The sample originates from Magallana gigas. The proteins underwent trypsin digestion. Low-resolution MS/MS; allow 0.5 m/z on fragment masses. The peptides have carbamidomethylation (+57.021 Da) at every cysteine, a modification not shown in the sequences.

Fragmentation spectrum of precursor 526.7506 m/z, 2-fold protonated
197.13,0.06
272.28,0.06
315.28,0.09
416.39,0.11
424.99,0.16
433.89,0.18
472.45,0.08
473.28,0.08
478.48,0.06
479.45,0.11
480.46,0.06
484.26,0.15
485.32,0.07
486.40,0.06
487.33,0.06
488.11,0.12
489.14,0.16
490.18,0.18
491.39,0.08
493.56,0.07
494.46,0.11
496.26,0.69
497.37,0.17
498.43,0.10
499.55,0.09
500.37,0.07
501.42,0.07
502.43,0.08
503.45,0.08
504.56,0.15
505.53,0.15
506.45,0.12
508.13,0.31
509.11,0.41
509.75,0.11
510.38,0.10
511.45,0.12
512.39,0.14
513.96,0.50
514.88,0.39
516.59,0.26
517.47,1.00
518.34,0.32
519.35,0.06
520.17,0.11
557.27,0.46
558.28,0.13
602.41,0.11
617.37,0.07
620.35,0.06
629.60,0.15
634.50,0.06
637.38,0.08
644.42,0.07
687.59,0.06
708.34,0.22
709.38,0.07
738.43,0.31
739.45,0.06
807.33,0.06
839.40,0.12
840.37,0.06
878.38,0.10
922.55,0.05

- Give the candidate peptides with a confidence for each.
  1) GRMPDSYAR, secure

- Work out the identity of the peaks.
  496.26 y4; 708.34 y6; 839.40 y7; 557.27 b5; 644.42 b6; 807.33 b7; 878.38 b8; 197.13 b2-NH3; 517.47 prec-H2O^2+; 497.37 y4 M+1; 558.28 b5 M+1; 709.38 y6 M+1; 840.37 y7 M+1